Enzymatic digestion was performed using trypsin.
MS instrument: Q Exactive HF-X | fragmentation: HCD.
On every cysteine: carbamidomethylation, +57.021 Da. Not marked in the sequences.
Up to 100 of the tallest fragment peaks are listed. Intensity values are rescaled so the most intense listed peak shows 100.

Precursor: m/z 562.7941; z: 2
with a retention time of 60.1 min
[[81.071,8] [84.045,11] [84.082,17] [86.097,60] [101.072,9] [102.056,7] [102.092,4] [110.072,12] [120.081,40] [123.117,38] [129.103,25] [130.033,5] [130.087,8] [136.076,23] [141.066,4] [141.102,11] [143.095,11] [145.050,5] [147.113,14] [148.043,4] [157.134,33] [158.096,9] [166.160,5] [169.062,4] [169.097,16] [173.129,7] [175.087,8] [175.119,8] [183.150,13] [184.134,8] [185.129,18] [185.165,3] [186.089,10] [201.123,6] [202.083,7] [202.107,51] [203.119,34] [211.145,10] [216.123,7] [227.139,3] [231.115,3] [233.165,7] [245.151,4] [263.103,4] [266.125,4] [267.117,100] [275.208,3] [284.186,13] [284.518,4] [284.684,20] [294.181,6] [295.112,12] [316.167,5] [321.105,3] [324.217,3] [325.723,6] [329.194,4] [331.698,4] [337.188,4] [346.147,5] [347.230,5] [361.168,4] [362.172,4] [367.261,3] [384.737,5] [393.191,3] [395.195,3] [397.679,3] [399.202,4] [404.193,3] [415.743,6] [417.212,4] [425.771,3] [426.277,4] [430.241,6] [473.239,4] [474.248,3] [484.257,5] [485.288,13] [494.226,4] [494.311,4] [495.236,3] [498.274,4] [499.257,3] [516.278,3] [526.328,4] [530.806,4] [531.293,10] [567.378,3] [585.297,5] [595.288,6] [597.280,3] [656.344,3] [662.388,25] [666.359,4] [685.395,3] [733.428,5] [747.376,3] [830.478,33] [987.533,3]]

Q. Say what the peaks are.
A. 147.113 y1 +K, 347.230 y3 +TV, 662.388 y6 +PAF, 331.698 y6²⁺, 733.428 y7 +A, 830.478 y8 +P, 415.743 y8²⁺, 295.112 b2 +M[Oxidation]F, 129.103 y1-H2O, 130.087 y1-NH3, 231.115 b2-CH4SO, 399.202 b4-CH4SO, 267.117 a2, 316.167 FPA internal, 337.188 PAPA internal, 417.212 PAFT internal, 484.257 PAPAF internal, 84.082 immonium K-NH3, 120.081 immonium F

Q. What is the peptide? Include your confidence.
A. M[Oxidation]FPAPAFTVK
Certainty: 0.99

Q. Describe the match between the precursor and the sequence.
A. Against the calculated m/z of 562.7941, the error is 0.0 ppm.

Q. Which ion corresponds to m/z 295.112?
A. Ion: b2. m/z: 295.112. Corresponds to the first 2 residues (MF), charge 1+.

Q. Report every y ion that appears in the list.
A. y1, y3, y6, y7 and y8.